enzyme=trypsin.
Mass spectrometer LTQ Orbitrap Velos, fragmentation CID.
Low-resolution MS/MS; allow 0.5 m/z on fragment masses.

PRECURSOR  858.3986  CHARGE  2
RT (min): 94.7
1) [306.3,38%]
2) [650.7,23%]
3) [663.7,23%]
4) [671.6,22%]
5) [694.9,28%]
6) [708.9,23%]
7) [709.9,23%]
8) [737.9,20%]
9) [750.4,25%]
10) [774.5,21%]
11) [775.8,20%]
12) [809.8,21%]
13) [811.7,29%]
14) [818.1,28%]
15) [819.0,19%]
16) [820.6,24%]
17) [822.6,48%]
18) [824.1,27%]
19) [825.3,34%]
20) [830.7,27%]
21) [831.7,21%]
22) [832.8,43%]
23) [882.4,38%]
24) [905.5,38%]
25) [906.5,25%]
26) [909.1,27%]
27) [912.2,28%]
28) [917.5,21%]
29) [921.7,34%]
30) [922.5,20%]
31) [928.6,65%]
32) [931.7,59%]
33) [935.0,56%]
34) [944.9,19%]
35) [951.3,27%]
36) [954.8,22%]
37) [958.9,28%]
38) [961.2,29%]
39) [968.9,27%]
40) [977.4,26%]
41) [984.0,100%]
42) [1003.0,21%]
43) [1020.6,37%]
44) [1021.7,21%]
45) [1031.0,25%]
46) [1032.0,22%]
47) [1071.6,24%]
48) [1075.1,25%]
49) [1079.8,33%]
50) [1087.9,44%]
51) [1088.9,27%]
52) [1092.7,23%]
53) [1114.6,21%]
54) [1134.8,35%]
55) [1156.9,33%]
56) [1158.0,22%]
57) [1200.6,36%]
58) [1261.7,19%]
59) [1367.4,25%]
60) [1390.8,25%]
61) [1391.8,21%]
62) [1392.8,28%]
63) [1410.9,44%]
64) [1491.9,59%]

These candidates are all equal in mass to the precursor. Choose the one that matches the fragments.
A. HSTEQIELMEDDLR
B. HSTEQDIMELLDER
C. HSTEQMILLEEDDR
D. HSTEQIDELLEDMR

Option D. The counts of b and y ions that match are 5 for A, 7 for B, 5 for C and 9 for D.

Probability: 99%
Peaks accounted for:
306.3 y2
811.7 b7
905.5 y7
906.5 y7 isotope
1020.6 y8
1021.7 y8 isotope
1261.7 y10
1390.8 y11
1391.8 y11 isotope
1392.8 b12-H2O
1410.9 b12
1491.9 y12